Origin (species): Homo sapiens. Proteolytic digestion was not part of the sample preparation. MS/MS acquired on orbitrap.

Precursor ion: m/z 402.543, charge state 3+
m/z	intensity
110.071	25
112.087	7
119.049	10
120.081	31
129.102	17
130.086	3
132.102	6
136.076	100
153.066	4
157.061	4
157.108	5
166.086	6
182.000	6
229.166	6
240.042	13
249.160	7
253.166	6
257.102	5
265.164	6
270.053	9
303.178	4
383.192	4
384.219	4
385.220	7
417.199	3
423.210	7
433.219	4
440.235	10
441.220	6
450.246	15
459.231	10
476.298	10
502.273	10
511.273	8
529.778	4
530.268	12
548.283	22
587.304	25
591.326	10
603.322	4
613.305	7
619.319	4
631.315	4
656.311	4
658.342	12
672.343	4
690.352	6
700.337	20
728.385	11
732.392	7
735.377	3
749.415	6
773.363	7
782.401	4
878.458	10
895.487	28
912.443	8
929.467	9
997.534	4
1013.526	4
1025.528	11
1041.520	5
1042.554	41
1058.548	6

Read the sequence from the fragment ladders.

Since the precursor at m/z 402.543 has charge 3+, its neutral mass is 1204.607 Da.

y series | from C-terminus | start H2O + H+ (19.018):
y1 166.086: +147.068 = F
y3 450.246: +284.160 = possibly Q + R
y4 587.304: +137.058 = H
y5 658.342: +71.038 = A
y6 773.363: +115.021 = D
y7 929.467: +156.104 = R
y8 1042.554: +113.087 = L/I
Taking the last y ion from MH+ leaves 163.06 = Y

b ions: N-terminus first, starting mass one proton (1.007):
b? 548.283: +547.276 = residues left unassigned
b? 619.319: +71.036 = A

What the steps support is YLRDAH[284.160 Da]F; they leave the rest open. I and L are not distinguished.

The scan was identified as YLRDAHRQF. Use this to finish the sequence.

Gap 284.160 -> RQ (284.160)
Whole peptide: calculated 1204.610 Da, measured 1204.607.

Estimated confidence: 99%
Identified fragments: y1 = 166.086, y3 = 450.246, y4 = 587.304, y5 = 658.342, y6 = 773.363, y7 = 929.467, y8 = 1042.554, b4 = 548.283, b5 = 619.319, y3-NH3 = 433.219, y7-NH3 = 912.443, y8-NH3 = 1025.528, b4-H2O = 530.268, a2 = 249.160, a5 = 591.326, int(LRD) = 385.220, imm H = 110.071, imm R-NH3 = 112.087, imm F = 120.081, imm Y = 136.076